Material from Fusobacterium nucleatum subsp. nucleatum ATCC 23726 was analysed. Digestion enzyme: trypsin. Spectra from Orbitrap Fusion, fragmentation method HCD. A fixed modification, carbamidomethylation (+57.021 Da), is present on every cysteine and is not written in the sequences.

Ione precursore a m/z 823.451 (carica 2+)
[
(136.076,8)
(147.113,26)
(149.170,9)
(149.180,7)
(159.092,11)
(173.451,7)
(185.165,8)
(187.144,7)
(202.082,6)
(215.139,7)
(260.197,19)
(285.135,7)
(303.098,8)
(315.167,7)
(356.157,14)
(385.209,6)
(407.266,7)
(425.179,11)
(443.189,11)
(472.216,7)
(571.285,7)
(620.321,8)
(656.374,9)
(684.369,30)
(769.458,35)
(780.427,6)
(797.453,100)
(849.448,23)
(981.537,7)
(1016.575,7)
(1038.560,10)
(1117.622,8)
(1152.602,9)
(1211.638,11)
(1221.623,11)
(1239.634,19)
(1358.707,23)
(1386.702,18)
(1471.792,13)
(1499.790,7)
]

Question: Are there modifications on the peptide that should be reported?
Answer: Modifications to report: none.

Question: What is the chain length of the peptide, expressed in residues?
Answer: Length: 15 residues.

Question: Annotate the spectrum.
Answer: {"y1": 147.113, "int. NS": 202.082, "y2": 260.197, "int. PSGN": 356.157, "y3": 407.266, "int. PSGNS": 443.189, "b4": 472.216, "b5": 571.285, "b12++": 620.321, "a6": 656.374, "b6": 684.369, "a7": 769.458, "b7-NH3": 780.427, "b7": 797.453, "y8": 849.448, "b9": 981.537, "b10": 1038.560, "b11": 1152.602, "a12": 1211.638, "b12-H2O": 1221.623, "b12": 1239.634, "a13": 1358.707, "b13": 1386.702, "y14-H2O": 1471.792, "b14": 1499.790}

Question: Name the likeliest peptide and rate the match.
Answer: RGEEVIIPSGNSFIK 0.99

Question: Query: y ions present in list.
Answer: y1, y2, y3 and y8.

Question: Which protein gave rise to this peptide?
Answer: Trk system potassium uptake protein TrkA (trkA, D5RB08), residues 186 to 200.

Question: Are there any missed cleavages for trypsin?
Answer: Yes, 1: after R1.